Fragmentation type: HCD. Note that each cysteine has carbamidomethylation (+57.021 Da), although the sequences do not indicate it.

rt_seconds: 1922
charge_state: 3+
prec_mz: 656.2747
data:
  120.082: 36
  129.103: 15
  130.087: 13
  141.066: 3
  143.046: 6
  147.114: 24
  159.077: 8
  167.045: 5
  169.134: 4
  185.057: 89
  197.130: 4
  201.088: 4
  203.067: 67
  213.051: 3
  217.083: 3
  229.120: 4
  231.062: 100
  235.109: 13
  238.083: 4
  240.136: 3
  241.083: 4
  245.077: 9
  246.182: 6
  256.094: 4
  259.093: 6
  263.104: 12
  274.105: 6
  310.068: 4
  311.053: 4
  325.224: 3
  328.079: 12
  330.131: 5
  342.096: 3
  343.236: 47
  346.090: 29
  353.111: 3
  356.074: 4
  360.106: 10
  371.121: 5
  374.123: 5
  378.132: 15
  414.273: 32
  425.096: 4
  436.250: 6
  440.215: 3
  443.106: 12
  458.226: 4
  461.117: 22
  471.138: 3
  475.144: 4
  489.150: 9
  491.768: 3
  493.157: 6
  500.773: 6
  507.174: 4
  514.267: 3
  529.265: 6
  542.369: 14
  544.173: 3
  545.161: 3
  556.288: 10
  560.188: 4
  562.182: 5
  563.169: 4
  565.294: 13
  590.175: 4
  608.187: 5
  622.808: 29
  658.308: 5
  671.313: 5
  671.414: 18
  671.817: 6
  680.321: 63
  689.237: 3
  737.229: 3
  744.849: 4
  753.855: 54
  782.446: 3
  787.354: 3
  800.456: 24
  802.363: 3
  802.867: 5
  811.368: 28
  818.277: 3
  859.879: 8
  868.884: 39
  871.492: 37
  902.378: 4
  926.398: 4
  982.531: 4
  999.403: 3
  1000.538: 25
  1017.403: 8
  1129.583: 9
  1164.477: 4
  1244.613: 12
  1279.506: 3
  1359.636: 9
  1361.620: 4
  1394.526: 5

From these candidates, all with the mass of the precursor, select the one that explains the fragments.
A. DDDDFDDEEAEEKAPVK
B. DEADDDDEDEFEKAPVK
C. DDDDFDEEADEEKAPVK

Best fit: A
Matched b and y ions per candidate: 25 for A, 8 for B and 19 for C.

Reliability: confident, 99%
Assignments:
231.062: b2
203.067: a2
680.321: y12^2
753.855: y13^2
343.236: y3
868.884: y15^2
871.492: y8
120.082: Imm-F
414.273: y4
622.808: y11^2
346.090: b3
811.368: y14^2
1000.538: y9
800.456: y7
147.114: y1
461.117: b4
671.414: y6
129.103: y1-18
378.132: internal DDF
542.369: y5
235.109: internal DF-28
565.294: y10^2
130.087: y1-17
328.079: b3-18
263.104: internal DF
1244.613: y11
443.106: b4-18
360.106: internal DDE
556.288: y10-18^2
1129.583: y10
245.077: internal DE
489.150: internal DDEE
1359.636: y12
859.879: y15-18^2
671.817: y12-18^2+i
436.250: y8^2
493.157: internal DDDF
246.182: y2
259.093: internal EE
500.773: y9^2
608.187: b5
802.867: y14-18^2+i
330.131: internal EEA
374.123: internal DEE
671.313: y12-18^2
201.088: internal EA
458.226: internal AEEK
744.849: y13-18^2
197.130: internal PV
982.531: y9-18
926.398: y16^2
169.134: internal PV-28
241.083: internal EE-18
507.174: internal FDDE
590.175: b5-18
213.051: b2-18
802.363: y14-18^2
491.768: y9-18^2
782.446: y7-18
342.096: internal DDE-18
325.224: y3-18
217.083: internal DE-28